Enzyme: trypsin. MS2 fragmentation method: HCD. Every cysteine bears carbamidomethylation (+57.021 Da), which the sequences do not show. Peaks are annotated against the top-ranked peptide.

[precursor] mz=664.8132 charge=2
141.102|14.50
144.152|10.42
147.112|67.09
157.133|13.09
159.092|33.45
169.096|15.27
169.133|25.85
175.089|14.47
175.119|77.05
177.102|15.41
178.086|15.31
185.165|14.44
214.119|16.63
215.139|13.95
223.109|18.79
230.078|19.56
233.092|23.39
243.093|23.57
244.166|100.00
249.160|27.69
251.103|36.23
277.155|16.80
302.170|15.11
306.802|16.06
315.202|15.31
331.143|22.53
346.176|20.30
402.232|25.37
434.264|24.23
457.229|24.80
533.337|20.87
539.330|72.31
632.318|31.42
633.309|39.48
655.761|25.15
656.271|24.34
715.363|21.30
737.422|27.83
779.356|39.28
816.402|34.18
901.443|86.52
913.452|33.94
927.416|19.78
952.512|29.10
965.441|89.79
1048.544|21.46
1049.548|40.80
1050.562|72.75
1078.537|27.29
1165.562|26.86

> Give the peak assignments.
147.112 y1 +K
244.166 y2 +P
315.202 y3 +A
402.232 y4 +S
632.318 y6 +TE
779.356 y7 +M[+15.9949]
965.441 y8 +W
1078.537 y9 +L
1165.562 y10 +S
251.103 b2 +YS
715.363 y7-CH4SO
901.443 y8-CH4SO
233.092 b2-H2O
346.176 b3-H2O
223.109 a2
159.092 immonium W

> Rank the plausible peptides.
YSLWM[+15.9949]TESAPK
Est. probability: 99%

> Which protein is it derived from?
Polyketide cyclase (B9G79_09465, A0A1Z3N8L1, Bdellovibrio bacteriovorus), residues 61 to 71.

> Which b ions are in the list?
b2.

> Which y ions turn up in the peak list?
y1, y2, y3, y4, y6, y7, y8, y9 and y10.

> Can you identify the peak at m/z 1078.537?
m/z 1078.537, ion y9, the last 9 residues (LWMTESAPK), charge 1+.